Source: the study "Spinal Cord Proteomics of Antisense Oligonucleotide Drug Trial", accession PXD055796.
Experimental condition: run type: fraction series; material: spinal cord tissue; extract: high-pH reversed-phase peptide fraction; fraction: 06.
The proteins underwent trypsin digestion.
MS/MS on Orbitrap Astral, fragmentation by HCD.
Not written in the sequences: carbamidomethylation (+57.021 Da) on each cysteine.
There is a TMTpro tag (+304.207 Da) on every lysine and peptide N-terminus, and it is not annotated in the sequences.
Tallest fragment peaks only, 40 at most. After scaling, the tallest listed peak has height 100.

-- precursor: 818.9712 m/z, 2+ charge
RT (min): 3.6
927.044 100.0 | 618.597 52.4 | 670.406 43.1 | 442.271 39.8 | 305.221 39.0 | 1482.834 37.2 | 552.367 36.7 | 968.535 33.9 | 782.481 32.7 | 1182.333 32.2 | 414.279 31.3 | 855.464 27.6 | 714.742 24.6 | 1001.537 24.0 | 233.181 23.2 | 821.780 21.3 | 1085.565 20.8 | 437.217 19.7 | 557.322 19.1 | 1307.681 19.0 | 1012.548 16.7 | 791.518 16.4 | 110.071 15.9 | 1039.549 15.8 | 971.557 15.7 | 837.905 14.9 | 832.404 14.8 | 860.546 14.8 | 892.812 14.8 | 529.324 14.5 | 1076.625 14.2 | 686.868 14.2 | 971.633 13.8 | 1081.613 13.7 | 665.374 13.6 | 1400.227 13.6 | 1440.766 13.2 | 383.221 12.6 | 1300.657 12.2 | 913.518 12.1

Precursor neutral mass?
It is 1635.928 Da, since (m/z − 1.00728) × 2 gives that value.

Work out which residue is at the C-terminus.
K, lysine.

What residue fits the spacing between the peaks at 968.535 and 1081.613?
Subtraction gives 113.078, which matches the residue mass of leucine or isoleucine (L/I) (113.084).

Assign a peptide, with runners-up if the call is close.
HNLLMGDTK (prob. 99%)

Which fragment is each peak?
imm. H 110.07, a_1 414.28, b_1 442.27, y_2 552.37, b_4 782.48, y_5 855.46, b_5 913.52, y_6 968.54, y_7 1081.61, b_7 1085.57

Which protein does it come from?
Catechol O-methyltransferase (COMT, P21964), residues 47 to 55.

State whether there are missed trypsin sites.
Missed sites: 0.

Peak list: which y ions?
y2, y5, y6 and y7.

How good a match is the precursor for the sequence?
The deviation from the calculated m/z of 818.9705 is +0.9 ppm.